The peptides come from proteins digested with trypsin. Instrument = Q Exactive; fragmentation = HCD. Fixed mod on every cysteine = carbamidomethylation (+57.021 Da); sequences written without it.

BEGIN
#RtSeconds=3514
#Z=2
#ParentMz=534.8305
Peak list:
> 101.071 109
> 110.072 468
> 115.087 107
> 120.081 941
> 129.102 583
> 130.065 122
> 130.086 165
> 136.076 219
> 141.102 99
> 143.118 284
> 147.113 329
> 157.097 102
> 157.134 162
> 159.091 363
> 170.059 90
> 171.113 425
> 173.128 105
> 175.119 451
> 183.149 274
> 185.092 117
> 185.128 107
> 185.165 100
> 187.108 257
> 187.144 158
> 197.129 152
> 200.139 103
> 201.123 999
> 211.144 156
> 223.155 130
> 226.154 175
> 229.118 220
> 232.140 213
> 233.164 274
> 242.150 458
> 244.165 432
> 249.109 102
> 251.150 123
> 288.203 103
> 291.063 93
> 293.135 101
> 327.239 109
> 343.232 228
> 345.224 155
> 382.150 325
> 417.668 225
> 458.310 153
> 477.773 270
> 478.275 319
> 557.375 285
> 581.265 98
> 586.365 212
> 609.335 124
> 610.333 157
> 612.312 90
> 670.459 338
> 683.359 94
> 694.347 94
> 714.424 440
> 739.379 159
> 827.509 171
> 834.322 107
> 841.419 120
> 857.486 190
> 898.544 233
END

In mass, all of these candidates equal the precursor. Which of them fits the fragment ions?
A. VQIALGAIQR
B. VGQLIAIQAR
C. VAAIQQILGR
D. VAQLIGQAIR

C. b and y ions with a match: 1 for A, 2 for B, 10 for C and 4 for D.

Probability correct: 99%
Labelled peaks:
242.150: b3
175.119: y1
714.424: y6
171.113: b2
143.118: a2
898.544: y8
232.140: y2
586.365: y5
827.509: y7
345.224: y3
458.310: y4
101.071: imm Q